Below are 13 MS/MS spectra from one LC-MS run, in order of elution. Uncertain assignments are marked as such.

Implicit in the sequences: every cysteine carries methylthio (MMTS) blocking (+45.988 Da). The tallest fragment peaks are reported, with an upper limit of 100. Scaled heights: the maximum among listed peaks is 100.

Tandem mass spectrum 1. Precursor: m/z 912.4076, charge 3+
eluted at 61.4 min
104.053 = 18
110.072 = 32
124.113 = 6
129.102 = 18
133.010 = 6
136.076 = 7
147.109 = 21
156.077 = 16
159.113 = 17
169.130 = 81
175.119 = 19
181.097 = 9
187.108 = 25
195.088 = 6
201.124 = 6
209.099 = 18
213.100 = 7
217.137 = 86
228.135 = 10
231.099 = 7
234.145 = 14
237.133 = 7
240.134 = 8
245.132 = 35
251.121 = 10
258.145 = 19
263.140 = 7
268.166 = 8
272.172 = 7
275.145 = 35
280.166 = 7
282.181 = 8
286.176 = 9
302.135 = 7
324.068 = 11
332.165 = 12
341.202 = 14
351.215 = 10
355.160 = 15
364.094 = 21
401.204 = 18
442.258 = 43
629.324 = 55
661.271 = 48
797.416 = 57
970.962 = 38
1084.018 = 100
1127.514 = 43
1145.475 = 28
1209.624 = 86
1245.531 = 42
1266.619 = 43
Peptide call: IMSCSPESQGTTEAPDKEPAPAADQK picked at isotope +1 (90%)
Calculated mass: 2733.1932 Da
Share of listed intensity explained: 48%
From protein: (E3-independent) E2 ubiquitin-conjugating enzyme (UBE2O, A0A8V1ACU3)
Residues: 386-411
Peak annotations: y6 629.324, y8 +PA 797.416, y12 1266.619, y19^2+ 970.962, y21^2+ +PE 1084.018, y22^2+ +S 1127.514, y24^2+ +SC 1245.531, b2 +IM 245.132, b3 +S 332.165, y1-18 129.102, y2-17 258.145, a2 217.137, internal-TE 231.099, internal-APA 240.134, internal-TEA 302.135, internal-SCS 324.068, internal-PAAD 355.160, Imm-M 104.053

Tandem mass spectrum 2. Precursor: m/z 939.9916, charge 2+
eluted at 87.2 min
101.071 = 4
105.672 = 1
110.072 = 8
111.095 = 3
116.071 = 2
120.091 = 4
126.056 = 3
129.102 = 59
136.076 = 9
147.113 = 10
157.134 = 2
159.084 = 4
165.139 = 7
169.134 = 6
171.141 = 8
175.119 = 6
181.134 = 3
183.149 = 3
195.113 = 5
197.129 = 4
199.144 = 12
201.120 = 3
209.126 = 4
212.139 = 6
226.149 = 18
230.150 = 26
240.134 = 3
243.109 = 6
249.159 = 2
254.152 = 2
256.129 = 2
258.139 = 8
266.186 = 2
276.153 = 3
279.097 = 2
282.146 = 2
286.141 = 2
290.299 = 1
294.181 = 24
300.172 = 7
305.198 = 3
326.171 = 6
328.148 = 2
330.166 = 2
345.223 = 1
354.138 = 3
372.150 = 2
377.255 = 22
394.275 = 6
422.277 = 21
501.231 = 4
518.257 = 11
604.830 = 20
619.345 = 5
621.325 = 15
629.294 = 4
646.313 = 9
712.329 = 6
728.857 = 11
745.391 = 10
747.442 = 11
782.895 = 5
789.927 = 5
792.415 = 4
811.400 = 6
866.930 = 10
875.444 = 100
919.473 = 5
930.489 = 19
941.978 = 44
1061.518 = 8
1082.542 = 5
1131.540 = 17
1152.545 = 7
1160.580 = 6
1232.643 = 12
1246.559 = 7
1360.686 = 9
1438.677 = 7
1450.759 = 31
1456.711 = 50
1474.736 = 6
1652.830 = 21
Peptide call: KPPVPLDWAEVQNQEK picked at isotope +1 (99%)
Calculated mass: 1876.9683 Da
Share of listed intensity explained: 51%
Peak annotations: y1 +K 147.113, y2 +E 276.153, y4 +NQ 518.257, y5 +Q 646.313, y6 +V 745.391, y9 +WAE 1131.540, y10 +D 1246.559, y12 +PL 1456.711, y12^2+ 728.857, y14 +PV 1652.830, y15^2+ +P 875.444, b4 422.277, b7 +PLD 747.442, y1-18 129.102, y4-17 501.231, y5-17 629.294, y15-17^2+ 866.930, b2-17 209.126, b3-18 305.198, prec-18^2+ 930.489, internal-PPV 294.181, internal-PLD 326.171, internal-NQE 372.150, internal-PPVPLD 619.345, internal-PLDWAE 712.329, Imm-Q 101.071

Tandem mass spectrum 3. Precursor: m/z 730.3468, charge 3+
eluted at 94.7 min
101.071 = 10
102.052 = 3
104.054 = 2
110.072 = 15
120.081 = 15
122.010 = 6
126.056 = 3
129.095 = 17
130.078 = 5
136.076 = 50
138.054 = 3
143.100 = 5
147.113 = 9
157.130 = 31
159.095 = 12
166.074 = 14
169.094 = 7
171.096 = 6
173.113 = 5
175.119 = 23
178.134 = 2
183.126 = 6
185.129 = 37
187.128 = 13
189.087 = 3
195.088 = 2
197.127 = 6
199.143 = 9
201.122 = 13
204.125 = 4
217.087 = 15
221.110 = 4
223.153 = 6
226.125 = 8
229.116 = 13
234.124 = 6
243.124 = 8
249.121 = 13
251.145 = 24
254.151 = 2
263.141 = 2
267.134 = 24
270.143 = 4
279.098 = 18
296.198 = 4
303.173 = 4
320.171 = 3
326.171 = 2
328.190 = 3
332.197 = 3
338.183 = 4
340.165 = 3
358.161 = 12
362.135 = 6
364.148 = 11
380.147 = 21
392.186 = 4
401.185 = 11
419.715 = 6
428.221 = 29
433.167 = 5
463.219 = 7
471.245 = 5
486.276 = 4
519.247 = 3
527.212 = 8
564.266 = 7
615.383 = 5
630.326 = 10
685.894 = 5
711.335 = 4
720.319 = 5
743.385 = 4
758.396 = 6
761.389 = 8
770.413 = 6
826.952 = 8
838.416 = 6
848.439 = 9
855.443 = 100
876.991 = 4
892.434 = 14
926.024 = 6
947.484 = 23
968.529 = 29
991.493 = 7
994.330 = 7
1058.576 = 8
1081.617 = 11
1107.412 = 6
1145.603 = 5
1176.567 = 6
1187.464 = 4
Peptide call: NTNDANSCQIIIPQNQVNR picked at isotope +1 (90%)
Calculated mass: 2187.0161 Da
Share of listed intensity explained: 25%
Peak annotations: y1 +R 175.119, y5 630.326, y6 +Q 758.396, y7 +P 855.443, y7^2+ 428.221, y8 +I 968.529, y9 +I 1081.617, b9 994.330, b10 +I 1107.412, y7-17 838.416, y7-17^2+ 419.715, Imm-Q 101.071

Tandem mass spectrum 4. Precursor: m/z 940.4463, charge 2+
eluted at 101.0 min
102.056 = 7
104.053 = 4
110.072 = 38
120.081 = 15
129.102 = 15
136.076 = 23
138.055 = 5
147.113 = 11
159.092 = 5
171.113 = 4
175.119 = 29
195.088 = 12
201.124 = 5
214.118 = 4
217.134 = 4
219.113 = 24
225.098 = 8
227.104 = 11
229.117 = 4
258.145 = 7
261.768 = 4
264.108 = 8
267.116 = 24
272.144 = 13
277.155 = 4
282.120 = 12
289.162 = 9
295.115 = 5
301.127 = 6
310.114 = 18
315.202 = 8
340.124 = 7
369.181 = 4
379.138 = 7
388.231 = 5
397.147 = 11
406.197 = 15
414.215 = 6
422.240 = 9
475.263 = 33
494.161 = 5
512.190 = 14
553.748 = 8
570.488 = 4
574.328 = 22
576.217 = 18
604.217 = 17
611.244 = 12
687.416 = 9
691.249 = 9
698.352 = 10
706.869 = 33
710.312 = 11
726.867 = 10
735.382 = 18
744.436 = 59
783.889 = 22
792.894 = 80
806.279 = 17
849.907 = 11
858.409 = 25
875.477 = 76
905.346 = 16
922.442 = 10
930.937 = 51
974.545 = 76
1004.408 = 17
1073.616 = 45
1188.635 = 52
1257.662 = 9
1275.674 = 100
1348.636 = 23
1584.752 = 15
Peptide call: YMN(+0.98)GHSDVVMGLVSVNR picked at isotope +1 (90%)
Calculated mass: 1877.8764 Da
Share of listed intensity explained: 77%
From protein: Cystathionine gamma-lyase (CTH, E1BYF1)
Residues: 207-223
Peak annotations: y1 +R 175.119, y2 +N 289.162, y3 +V 388.231, y4 +S 475.263, y5 +V 574.328, y6 +L 687.416, y7 +G 744.436, y8 +M 875.477, y9 +V 974.545, y10 +V 1073.616, y11 +D 1188.635, y12 +S 1275.674, y13^2+ +H 706.869, y14^2+ +G 735.382, y15^2+ +N(+0.98) 792.894, y16^2+ +M 858.409, b2 +YM 295.115, b5 +N(+0.98)GH 604.217, b6 +S 691.249, b7 +D 806.279, b8 +V 905.346, b9 +V 1004.408, y12-18 1257.662, y13-17^2+ 698.352, y14-17^2+ 726.867, y15-18^2+ 783.889, y16-17^2+ 849.907, a2 267.116, prec-18^2+ 930.937, internal-GL 171.113, internal-GH 195.088, internal-VN 214.118, internal-HS 225.098, internal-GHS-18 264.108, internal-GHS 282.120, internal-N(+0.98)GH 310.114, internal-HSD 340.124, internal-N(+0.98)GHS 397.147, Imm-M 104.053, Imm-H 110.072, Imm-Y 136.076

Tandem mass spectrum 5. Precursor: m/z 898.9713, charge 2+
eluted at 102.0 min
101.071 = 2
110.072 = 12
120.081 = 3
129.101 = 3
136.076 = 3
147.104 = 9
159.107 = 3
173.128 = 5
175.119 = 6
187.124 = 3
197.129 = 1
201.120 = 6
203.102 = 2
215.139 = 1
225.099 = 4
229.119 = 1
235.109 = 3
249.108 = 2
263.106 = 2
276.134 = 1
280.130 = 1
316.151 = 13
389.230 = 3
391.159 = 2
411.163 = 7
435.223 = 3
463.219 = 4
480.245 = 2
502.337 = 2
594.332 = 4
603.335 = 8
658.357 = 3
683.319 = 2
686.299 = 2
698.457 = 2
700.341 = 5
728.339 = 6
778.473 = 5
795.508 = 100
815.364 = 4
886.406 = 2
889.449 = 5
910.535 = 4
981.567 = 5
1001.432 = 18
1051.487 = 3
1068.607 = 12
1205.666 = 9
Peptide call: SLDFQHSADPPVLTLR picked at isotope +1 (99%)
Calculated mass: 1794.9264 Da
Share of listed intensity explained: 83%
Peak annotations: y1 +R 175.119, y4 +LTL 502.337, y6 +PV 698.457, y7 +P 795.508, y8 +D 910.535, y9 +A 981.567, y10 +S 1068.607, y11 +H 1205.666, y11^2+ 603.335, b2 +SL 201.120, b3 +D 316.151, b4 +F 463.219, b6 +QH 728.339, b7 +S 815.364, b8 +A 886.406, b9 +D 1001.432, y11-18^2+ 594.332, y12-18^2+ 658.357, a2 173.128, a4 435.223, a6 700.341, internal-PV 197.129, internal-LT 215.139, internal-HS 225.099, internal-LD 229.119, internal-FQ 276.134, internal-DFQ 391.159, internal-HSAD 411.163, Imm-Q 101.071, Imm-H 110.072, Imm-F 120.081

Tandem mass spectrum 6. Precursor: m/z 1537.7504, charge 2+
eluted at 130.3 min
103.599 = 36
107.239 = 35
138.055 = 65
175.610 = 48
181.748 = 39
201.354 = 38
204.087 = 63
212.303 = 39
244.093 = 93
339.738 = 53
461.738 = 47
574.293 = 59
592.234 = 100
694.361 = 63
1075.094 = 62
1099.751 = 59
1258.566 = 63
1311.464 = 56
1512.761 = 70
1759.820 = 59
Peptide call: DQANYSINTDDPLIFNSNIDKDYGIVK picked at isotope +2 (60%)
Peak annotations: y13 1512.761, b2 +DQ 244.093, b5 +ANY 592.234

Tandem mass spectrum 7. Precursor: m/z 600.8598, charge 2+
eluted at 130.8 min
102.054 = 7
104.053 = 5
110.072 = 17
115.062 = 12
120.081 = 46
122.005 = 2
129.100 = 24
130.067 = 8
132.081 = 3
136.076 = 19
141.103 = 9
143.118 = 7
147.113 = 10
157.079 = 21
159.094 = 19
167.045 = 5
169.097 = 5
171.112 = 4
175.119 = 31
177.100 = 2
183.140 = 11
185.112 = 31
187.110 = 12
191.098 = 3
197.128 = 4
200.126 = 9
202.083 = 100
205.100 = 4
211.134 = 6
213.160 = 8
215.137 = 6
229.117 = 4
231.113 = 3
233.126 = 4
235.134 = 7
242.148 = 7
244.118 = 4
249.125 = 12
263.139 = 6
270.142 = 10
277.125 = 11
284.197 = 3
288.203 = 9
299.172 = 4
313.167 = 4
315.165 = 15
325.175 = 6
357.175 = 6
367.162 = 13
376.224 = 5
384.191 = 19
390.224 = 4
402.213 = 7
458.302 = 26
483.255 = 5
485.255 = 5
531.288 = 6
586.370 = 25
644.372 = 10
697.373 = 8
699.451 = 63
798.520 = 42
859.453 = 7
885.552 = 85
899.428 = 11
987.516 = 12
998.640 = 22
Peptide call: SNLSVLQGLLR picked at isotope +1 (99%)
Calculated mass: 1198.7034 Da
Share of listed intensity explained: 50%
From protein: Ubiquitin protein ligase E3 component n-recognin 4 (UBR4, A0A8V0ZKZ2)
Residues: 4602-4612
Peak annotations: y1 +R 175.119, y2 +L 288.203, y5 +QGL 586.370, y6 +L 699.451, y7 +V 798.520, y8 +S 885.552, y9 +L 998.640, b2 +SN 202.083, b3 +L 315.165, b4-18 384.191, b5-18 483.255, internal-GL-28 143.118, internal-SV-18 169.097, internal-GL 171.112, internal-SV 187.110, internal-VL 213.160, internal-LQ 242.148, internal-GLL 284.197, internal-LQG 299.172

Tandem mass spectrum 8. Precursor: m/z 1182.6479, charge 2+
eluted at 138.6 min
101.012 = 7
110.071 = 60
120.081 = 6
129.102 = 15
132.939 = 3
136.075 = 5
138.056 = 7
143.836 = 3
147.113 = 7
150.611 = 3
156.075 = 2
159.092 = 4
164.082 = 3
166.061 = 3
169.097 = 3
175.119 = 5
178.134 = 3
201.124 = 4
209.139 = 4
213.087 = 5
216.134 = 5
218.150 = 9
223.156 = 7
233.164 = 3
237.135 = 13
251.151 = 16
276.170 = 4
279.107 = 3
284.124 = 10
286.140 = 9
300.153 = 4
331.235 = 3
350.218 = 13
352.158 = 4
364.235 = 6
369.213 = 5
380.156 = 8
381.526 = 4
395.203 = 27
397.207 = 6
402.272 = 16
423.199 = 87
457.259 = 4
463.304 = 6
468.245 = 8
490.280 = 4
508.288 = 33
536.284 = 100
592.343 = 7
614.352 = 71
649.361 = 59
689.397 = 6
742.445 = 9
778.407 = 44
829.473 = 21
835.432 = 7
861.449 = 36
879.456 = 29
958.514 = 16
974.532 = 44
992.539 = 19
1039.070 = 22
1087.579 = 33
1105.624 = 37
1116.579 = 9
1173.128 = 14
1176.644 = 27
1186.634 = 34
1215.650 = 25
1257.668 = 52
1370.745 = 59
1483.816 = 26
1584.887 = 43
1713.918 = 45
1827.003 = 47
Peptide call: ADVHLLETILAVEESKPDALAK picked at isotope +2 (99%)
Calculated mass: 2361.2791 Da
Share of listed intensity explained: 90%
From protein: Glutathione S-transferase (Q08392)
Residues: 156-177
Peak annotations: y1 +K 147.113, y2 +A 218.150, y3 +L 331.235, y4 +A 402.272, y6 +PD 614.352, y7 +K 742.445, y8 +S 829.473, y9 +E 958.514, y10 +E 1087.579, y11 +V 1186.634, y12 +A 1257.668, y13 +L 1370.745, y14 +I 1483.816, y15 +T 1584.887, y16 +E 1713.918, y17 +L 1827.003, y19^2+ +HL 1039.070, b3 +ADV 286.140, b4 +H 423.199, b5 +L 536.284, b6 +L 649.361, b7 +E 778.407, b8 +T 879.456, b9 +I 992.539, b10 +L 1105.624, b11 +A 1176.644, y1-18 129.102, y2-17 201.124, b8-18 861.449, b9-18 974.532, a4 395.203, a5 508.288, prec-17^2+ 1173.128, internal-VH-28 209.139, internal-PD 213.087, internal-SK 216.134, internal-HL-28 223.156, internal-VH 237.135, internal-HL 251.151, internal-PDA 284.124, internal-AVE 300.153, internal-VHL 350.218, internal-DVH 352.158, internal-HLL 364.235, internal-PDAL 397.207, internal-VHLL 463.304, internal-PDALA 468.245, Imm-H 110.071

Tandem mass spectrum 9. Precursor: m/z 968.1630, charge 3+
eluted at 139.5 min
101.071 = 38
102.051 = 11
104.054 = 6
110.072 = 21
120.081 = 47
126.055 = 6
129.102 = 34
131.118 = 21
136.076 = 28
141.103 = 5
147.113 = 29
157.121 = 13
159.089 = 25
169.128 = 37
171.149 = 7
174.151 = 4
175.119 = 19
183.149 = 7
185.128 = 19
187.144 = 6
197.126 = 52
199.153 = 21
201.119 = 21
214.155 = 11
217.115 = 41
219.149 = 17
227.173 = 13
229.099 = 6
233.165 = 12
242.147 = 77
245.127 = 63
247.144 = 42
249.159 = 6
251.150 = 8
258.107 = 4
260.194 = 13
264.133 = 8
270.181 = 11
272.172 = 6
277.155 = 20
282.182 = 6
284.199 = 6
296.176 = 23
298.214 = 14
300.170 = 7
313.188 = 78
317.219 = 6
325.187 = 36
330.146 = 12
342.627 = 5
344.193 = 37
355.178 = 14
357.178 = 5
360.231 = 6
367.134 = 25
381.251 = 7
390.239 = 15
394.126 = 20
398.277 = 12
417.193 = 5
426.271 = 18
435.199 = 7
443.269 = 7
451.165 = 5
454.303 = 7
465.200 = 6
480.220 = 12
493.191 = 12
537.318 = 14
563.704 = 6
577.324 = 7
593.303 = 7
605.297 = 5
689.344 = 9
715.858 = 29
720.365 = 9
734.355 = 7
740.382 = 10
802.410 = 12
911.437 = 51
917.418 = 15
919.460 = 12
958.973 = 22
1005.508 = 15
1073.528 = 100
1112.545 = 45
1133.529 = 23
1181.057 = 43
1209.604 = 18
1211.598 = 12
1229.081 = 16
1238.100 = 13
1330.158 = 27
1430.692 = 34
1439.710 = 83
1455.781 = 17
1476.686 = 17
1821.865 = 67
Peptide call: LQALLSEPVQPTFEANKDLLEEMER picked at isotope +2 (90%)
Calculated mass: 2899.4637 Da
Share of listed intensity explained: 34%
From protein: Kinectin (KTN1, Q90631)
Residues: 714-738
Peak annotations: y1 +R 175.119, y3 +ME 435.199, y7 919.460, y12 1476.686, y15 +PTF 1821.865, y15^2+ 911.437, y18^2+ +PVQ 1073.528, y21^2+ +LSE 1238.100, y23^2+ +AL 1330.158, b2 +LQ 242.147, b3 +A 313.188, b4 +L 426.271, y3-18 417.193, y21-18^2+ 1229.081, a2 214.155, a4 398.277, internal-ALL 298.214, internal-PVQ 325.187, Imm-Q 101.071, Imm-M 104.054, Imm-F 120.081

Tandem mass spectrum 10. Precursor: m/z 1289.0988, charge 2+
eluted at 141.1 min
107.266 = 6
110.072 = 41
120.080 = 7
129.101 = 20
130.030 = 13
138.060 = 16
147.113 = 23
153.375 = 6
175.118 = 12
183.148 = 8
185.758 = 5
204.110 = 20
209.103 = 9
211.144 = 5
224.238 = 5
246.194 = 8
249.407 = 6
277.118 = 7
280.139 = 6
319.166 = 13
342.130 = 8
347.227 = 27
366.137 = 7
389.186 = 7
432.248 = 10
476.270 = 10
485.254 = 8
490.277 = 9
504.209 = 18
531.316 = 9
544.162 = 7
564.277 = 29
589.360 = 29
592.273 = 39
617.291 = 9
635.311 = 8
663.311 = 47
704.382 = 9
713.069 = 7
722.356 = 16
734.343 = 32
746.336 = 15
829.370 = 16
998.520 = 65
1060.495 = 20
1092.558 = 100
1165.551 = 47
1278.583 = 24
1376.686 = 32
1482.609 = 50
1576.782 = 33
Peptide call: DEPLHAACDTVGNLPSGFDLETVK picked at isotope +3 (99%)
Calculated mass: 2573.1778 Da
Share of listed intensity explained: 68%
From protein: Asparagine synthetase [glutamine-hydrolyzing] (ASNS, Q5ZJU3)
Residues: 209-232
Peak annotations: y1 +K 147.113, y3 +TV 347.227, y4 +E 476.270, y5 +L 589.360, y6 +D 704.382, y10 1092.558, y13 +GNL 1376.686, y20^2+ 1060.495, y22^2+ +PL 1165.551, b3 +DEP 342.130, b5 +LH 592.273, b6 +A 663.311, b7 +A 734.343, b14 1482.609, y1-18 129.101, a5 564.277, a6 635.311, prec-18^2+ 1278.583, internal-PL-28 183.148, internal-HA 209.103, internal-PL 211.144, internal-HAA 280.139, internal-PLHAA 490.277, internal-PSGFD 504.209, internal-PSGFDL 617.291, Imm-H 110.072, Imm-F 120.080

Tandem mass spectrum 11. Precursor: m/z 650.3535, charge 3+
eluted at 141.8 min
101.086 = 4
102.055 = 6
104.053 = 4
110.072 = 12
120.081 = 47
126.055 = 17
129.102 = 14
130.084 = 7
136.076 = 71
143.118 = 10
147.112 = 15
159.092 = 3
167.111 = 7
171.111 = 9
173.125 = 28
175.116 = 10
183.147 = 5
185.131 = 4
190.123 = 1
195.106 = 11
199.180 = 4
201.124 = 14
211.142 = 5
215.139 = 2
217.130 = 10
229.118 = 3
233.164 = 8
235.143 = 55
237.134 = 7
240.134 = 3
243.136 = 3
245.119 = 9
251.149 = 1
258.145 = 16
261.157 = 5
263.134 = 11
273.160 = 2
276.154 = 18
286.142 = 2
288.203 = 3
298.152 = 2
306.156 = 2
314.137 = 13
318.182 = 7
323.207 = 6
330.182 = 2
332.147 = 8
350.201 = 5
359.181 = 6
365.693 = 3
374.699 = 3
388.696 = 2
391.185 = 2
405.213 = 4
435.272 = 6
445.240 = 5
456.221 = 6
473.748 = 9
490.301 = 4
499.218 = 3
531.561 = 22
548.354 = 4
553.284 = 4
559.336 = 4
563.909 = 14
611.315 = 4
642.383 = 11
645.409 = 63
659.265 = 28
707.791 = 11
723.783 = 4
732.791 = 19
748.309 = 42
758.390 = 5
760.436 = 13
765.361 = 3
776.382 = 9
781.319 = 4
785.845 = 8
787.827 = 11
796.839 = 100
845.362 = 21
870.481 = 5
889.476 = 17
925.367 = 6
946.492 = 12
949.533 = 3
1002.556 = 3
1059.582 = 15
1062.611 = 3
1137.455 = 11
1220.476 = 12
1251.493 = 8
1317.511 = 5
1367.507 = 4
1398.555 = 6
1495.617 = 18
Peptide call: GHHPLSFLGLEDPLFIR picked at isotope +1 (99%)
Calculated mass: 1947.0367 Da
Share of listed intensity explained: 26%
Peak annotations: y1 +R 175.116, y2 +I 288.203, y3 +F 435.272, y4 +L 548.354, y5 +P 645.409, y5^2+ 323.207, y6 +D 760.436, y8 +LE 1002.556, b3 +GHH 332.147, b7 776.382, b7^2+ 388.696, b8 +L 889.476, b8^2+ 445.240, b9 +G 946.492, b9^2+ 473.748, b10 +L 1059.582, b3-18 314.137, b6-18 611.315, b6-18^2+ 306.156, internal-FLG 318.182, internal-SFLG 405.213, Imm-E 102.055, Imm-H 110.072, Imm-F 120.081

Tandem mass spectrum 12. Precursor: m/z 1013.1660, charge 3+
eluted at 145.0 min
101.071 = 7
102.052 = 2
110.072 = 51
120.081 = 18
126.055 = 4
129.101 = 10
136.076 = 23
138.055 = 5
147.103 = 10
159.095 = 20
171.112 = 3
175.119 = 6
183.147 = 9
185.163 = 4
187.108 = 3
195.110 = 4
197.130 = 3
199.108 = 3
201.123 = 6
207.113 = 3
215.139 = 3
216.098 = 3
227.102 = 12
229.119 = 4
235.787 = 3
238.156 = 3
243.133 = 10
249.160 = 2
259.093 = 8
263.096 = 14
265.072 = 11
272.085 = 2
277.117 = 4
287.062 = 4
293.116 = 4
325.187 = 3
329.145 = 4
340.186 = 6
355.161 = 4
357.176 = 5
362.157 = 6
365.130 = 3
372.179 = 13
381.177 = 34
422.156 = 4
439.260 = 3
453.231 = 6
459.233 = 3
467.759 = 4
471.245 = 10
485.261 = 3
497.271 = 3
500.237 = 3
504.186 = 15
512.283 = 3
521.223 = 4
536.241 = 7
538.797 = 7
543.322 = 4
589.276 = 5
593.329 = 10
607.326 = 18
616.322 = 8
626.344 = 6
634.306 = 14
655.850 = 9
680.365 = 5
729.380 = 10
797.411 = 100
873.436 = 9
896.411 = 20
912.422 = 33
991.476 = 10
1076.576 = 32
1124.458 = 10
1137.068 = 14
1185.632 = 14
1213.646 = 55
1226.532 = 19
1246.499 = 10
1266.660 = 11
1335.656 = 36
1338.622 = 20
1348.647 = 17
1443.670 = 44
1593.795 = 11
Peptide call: HRDVAELLAAHPPADPPSIAVDLFHCAQ picked at isotope +1 (40%)
Peak annotations: y13 1443.670, y17^2+ 912.422, b8^2+ 467.759, b10 +AA 1076.576, b10^2+ 538.797, b11 +H 1213.646, b11^2+ 607.326, b12^2+ +P 655.850, b15 +PAD 1593.795, b15^2+ 797.411, b22^2+ 1137.068, internal-VA 171.112, internal-SI 201.123, internal-EL-28 215.139, internal-DL 229.119, internal-EL 243.133, internal-HC 287.062, internal-PPAD 381.177, Imm-Q 101.071, Imm-H 110.072, Imm-F 120.081

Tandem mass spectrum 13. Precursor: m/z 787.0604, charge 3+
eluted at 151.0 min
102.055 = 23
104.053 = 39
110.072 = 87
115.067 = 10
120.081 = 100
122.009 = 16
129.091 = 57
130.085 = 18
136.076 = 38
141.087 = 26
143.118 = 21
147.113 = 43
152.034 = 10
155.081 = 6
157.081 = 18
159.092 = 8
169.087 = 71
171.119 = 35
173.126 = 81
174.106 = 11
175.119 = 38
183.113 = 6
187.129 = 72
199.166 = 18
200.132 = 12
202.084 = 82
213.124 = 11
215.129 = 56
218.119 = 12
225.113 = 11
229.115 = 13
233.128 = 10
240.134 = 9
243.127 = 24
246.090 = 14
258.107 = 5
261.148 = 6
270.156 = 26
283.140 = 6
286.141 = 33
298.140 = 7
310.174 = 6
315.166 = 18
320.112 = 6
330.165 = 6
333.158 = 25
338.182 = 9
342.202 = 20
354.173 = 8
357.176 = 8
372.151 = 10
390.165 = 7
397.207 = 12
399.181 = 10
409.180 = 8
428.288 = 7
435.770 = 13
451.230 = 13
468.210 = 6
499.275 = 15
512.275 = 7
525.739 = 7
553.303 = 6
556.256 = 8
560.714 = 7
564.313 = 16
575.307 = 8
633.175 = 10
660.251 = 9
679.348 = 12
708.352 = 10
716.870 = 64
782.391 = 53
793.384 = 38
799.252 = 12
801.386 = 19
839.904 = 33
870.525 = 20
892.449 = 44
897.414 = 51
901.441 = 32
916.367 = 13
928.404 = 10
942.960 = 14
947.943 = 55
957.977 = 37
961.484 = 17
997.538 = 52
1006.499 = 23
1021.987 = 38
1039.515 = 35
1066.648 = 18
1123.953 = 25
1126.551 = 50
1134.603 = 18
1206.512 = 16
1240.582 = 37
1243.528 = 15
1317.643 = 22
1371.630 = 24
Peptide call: SNLELNQEIENLEKELEGEK picked at isotope +1 (75%)
Peak annotations: y1 +K 147.113, y5 575.307, y8 +EKE 961.484, y11 +ENL 1317.643, y15^2+ 901.441, y16^2+ +L 957.977, b2 +SN 202.084, b3 +L 315.166, b15^2+ 892.449, y1-17 130.085, b3-17 298.140, Imm-E 102.055

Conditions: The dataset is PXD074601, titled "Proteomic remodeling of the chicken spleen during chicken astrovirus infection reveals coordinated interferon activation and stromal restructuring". The specimen is from Gallus gallus. Sample details: strain: specific-pathogen-free White Leghorn; material: spleen; time: 4 days post-infection. Enzyme used for proteolysis: trypsin. Instrument | Q Exactive.